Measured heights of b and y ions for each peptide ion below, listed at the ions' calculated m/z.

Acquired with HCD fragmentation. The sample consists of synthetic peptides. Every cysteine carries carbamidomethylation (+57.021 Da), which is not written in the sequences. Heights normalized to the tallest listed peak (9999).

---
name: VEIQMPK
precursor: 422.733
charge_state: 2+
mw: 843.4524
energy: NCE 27
mz: [147.113, 229.118, 244.166, 308.678, 342.202, 373.199, 375.206, 503.265, 616.349, 745.391]
intensity: [563, 5263, 4253, 375, 220, 467, 1924, 1587, 9999, 6508]
annotation: ["y1", "b2", "y2", "y5++", "b3", "y6++", "y3", "y4", "y5", "y6"]

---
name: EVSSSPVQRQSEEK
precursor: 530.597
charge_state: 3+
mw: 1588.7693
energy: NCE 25
mz: [147.113, 229.118, 276.155, 316.150, 388.698, 405.198, 452.728, 492.230, 502.262, 549.781, 550.788, 594.304, 637.820, 657.818, 681.336, 686.336, 730.871, 776.390, 904.448, 1100.569]
intensity: [116, 674, 263, 46, 158, 21, 249, 50, 144, 26, 5405, 4377, 3591, 18, 9999, 16, 159, 14, 38, 18]
annotation: ["y1", "b2", "y2", "b3", "y6++", "y3", "y7++", "y4", "y8++", "b10++", "y9++", "y10++", "y11++", "b12++", "y12++", "b7", "y13++", "y6", "y7", "y9"]

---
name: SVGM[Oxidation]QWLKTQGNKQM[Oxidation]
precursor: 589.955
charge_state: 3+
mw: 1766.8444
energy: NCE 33
mz: [166.053, 187.108, 244.129, 294.112, 422.207, 475.740, 532.282, 593.271, 625.322, 689.351, 721.330, 791.379, 822.377, 950.472, 1063.556]
intensity: [9999, 3112, 1349, 1175, 760, 1671, 1774, 2705, 2019, 1059, 510, 6039, 2152, 1424, 966]
annotation: ["y1", "b2", "b3", "y2", "y3", "y8++", "y9++", "y5", "y10++", "y11++", "y6", "y13++", "y7", "y8", "y9"]

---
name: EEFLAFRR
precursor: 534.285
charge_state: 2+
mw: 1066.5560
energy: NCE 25
mz: [175.119, 259.092, 331.220, 331.708, 405.243, 406.161, 469.764, 478.288, 519.245, 549.326, 662.410, 809.478, 893.452]
intensity: [3576, 1949, 205, 453, 9999, 1352, 5751, 803, 373, 1654, 588, 478, 2661]
annotation: ["y1", "b2", "y2", "y5++", "y6++", "b3", "y7++", "y3", "b4", "y4", "y5", "y6", "b7"]

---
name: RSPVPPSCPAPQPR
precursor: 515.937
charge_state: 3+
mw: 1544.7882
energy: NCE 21
mz: [244.140, 249.145, 269.161, 317.687, 333.190, 361.203, 413.205, 440.262, 489.745, 497.283, 525.263, 537.314, 553.774, 568.320, 665.373, 721.399, 825.404, 881.430, 1009.488]
intensity: [119, 496, 1197, 970, 4133, 567, 1742, 6367, 524, 4196, 1290, 191, 2190, 281, 9999, 1483, 194, 2536, 241]
annotation: ["b2", "y4++", "b5++", "b6++", "y6++", "b7++", "y7++", "b4", "b9++", "y4", "b10++", "b5", "y10++", "y5", "y6", "b7", "y7", "b8", "y9"]

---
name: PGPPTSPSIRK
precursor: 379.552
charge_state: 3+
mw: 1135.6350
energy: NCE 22
mz: [147.113, 155.081, 208.653, 252.134, 252.169, 300.695, 303.214, 344.211, 349.187, 394.735, 416.298, 443.261, 450.235, 491.788, 495.772, 503.330, 520.298, 537.267, 600.383, 687.415, 721.352, 788.462, 885.515]
intensity: [156, 1993, 25, 467, 70, 9999, 182, 1693, 479, 103, 627, 1463, 1051, 5107, 182, 2268, 4043, 1640, 5561, 810, 31, 176, 582]
annotation: ["y1", "b2", "y3++", "b3", "y4++", "y5++", "y2", "y6++", "b4", "y7++", "y3", "y8++", "b5", "y9++", "b10++", "y4", "y10++", "b6", "y5", "y6", "b8", "y7", "y8"]

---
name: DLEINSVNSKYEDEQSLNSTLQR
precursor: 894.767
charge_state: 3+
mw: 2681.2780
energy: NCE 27
mz: [175.119, 229.118, 303.178, 358.161, 416.262, 459.754, 471.245, 517.309, 523.783, 550.783, 585.288, 604.341, 672.320, 696.836, 718.384, 754.349, 771.388, 818.870, 831.468, 855.918, 882.900, 885.431, 899.434, 918.500, 926.416, 956.456, 972.463, 1005.990, 1046.559, 1049.506, 1100.558, 1106.527, 1163.069, 1175.601, 1227.591, 1263.622, 1290.628, 1392.664, 1419.671, 1507.691, 1582.734, 1636.734, 1710.829, 1764.792, 1797.861, 1911.904]
intensity: [1379, 6069, 1263, 9999, 1143, 69, 1442, 1437, 155, 89, 547, 3398, 635, 103, 7206, 425, 295, 343, 3305, 679, 135, 207, 865, 6376, 392, 2705, 203, 1398, 1865, 2490, 122, 6201, 3171, 1323, 1389, 393, 1205, 564, 801, 352, 1140, 291, 89, 104, 143, 110]
annotation: ["y1", "b2", "y2", "b3", "y3", "y8++", "b4", "y4", "y9++", "b10++", "b5", "y5", "b6", "b12++", "y6", "b13++", "b7", "b14++", "y7", "y14++", "b15++", "b8", "y15++", "y8", "b16++", "y16++", "b9", "y17++", "y9", "y18++", "b10", "y19++", "y20++", "y10", "y21++", "b11", "y11", "b12", "y12", "b13", "y13", "b14", "y14", "b15", "y15", "y16"]

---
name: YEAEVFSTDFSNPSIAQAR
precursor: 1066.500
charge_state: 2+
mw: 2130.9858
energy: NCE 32
mz: [175.119, 246.156, 293.113, 364.150, 374.215, 445.252, 493.193, 558.336, 592.261, 645.368, 739.330, 742.421, 856.464, 943.496, 1090.564, 1205.591, 1306.639, 1393.671, 1540.739, 1639.807]
intensity: [2095, 1131, 9242, 6806, 1578, 4489, 5600, 911, 1640, 825, 543, 9999, 2900, 4516, 5302, 4348, 4597, 8085, 8788, 1816]
annotation: ["y1", "y2", "b2", "b3", "y3", "y4", "b4", "y5", "b5", "y6", "b6", "y7", "y8", "y9", "y10", "y11", "y12", "y13", "y14", "y15"]

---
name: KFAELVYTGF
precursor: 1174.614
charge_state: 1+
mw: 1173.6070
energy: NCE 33
mz: [324.155, 347.208, 476.250, 487.219, 589.334, 688.403, 851.466, 952.514, 1009.535]
intensity: [705, 942, 2636, 605, 6113, 9999, 4257, 2408, 823]
annotation: ["y3", "b3", "b4", "y4", "b5", "b6", "b7", "b8", "b9"]

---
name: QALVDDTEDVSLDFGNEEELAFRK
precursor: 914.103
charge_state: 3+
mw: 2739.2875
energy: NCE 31
mz: [147.113, 200.103, 303.214, 313.187, 412.255, 450.282, 521.319, 596.801, 634.404, 670.336, 727.849, 763.446, 784.391, 827.907, 877.441, 892.489, 934.955, 987.427, 999.476, 1021.531, 1050.000, 1107.513, 1135.574, 1165.027, 1192.596, 1214.561, 1271.103, 1339.664, 1454.691, 1567.775, 1654.807]
intensity: [2986, 7675, 1842, 9999, 967, 2983, 5707, 1306, 3625, 3320, 2340, 3484, 1393, 3298, 2250, 5605, 2324, 896, 1234, 3025, 1957, 1836, 3344, 3759, 8276, 1418, 840, 7372, 7392, 2092, 5439]
annotation: ["y1", "b2", "y2", "b3", "b4", "y3", "y4", "y10++", "y5", "y11++", "y12++", "y6", "y13++", "y14++", "y15++", "y7", "y16++", "b9", "y17++", "y8", "y18++", "y19++", "y9", "y20++", "y10", "y21++", "y22++", "y11", "y12", "y13", "y14"]

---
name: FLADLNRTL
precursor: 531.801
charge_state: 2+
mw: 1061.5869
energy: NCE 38
mz: [132.102, 261.160, 389.251, 503.294, 616.378, 731.405, 802.442, 915.526]
intensity: [592, 2131, 277, 1594, 5302, 2754, 9999, 1198]
annotation: ["y1", "b2", "y3", "y4", "y5", "y6", "y7", "y8"]